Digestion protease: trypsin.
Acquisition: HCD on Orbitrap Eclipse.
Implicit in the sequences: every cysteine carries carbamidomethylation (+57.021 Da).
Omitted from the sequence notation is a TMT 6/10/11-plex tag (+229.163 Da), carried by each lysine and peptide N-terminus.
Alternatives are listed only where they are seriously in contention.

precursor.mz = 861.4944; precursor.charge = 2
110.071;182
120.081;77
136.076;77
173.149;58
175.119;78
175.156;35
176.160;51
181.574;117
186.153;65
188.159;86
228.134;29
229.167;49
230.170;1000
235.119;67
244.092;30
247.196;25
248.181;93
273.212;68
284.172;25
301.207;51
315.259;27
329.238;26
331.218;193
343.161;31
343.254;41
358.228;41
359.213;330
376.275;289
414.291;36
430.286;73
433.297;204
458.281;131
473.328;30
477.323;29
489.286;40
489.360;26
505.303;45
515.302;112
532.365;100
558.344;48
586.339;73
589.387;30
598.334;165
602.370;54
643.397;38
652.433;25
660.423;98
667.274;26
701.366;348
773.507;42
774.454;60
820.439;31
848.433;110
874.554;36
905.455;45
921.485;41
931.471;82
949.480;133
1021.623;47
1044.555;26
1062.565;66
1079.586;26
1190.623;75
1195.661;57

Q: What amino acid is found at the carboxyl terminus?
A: It is lysine (K).

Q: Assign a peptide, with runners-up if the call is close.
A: EVGADFTIQVGK
Confidence: secure, 99%

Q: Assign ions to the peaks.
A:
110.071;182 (?)
120.081;77 (F immonium)
136.076;77 (?)
173.149;58 (?)
175.119;78 (?)
175.156;35 (?)
176.160;51 (?)
181.574;117 (?)
186.153;65 (?)
188.159;86 (?)
228.134;29 (int QV)
229.167;49 (?)
230.170;1000 (whole tag)
235.119;67 (?)
244.092;30 (int GAD)
247.196;25 (?)
248.181;93 (?)
273.212;68 (?)
284.172;25 (?)
301.207;51 (?)
315.259;27 (?)
329.238;26 (?)
331.218;193 (a1+)
343.161;31 (int VGAD)
343.254;41 (?)
358.228;41 (?)
359.213;330 (b1+)
376.275;289 (y1+)
414.291;36 (?)
430.286;73 (a2+)
433.297;204 (y2+)
458.281;131 (b2+)
473.328;30 (?)
477.323;29 (?)
489.286;40 (?)
489.360;26 (?)
505.303;45 (?)
515.302;112 (b3+)
532.365;100 (y3+)
558.344;48 (a4+)
586.339;73 (b4+)
589.387;30 (?)
598.334;165 (?)
602.370;54 (?)
643.397;38 (y4-NH3+)
652.433;25 (?)
660.423;98 (y4+)
667.274;26 (?)
701.366;348 (b5+)
773.507;42 (y5+)
774.454;60 (?)
820.439;31 (a6+)
848.433;110 (b6+)
874.554;36 (y6+)
905.455;45 (?)
921.485;41 (a7+)
931.471;82 (b7-H2O+)
949.480;133 (b7+)
1021.623;47 (y7+)
1044.555;26 (b8-H2O+)
1062.565;66 (b8+)
1079.586;26 (?)
1190.623;75 (b9+)
1195.661;57 (?)

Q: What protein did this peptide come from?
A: Sorbitol dehydrogenase (Sord, Q64442), residues 215 to 226.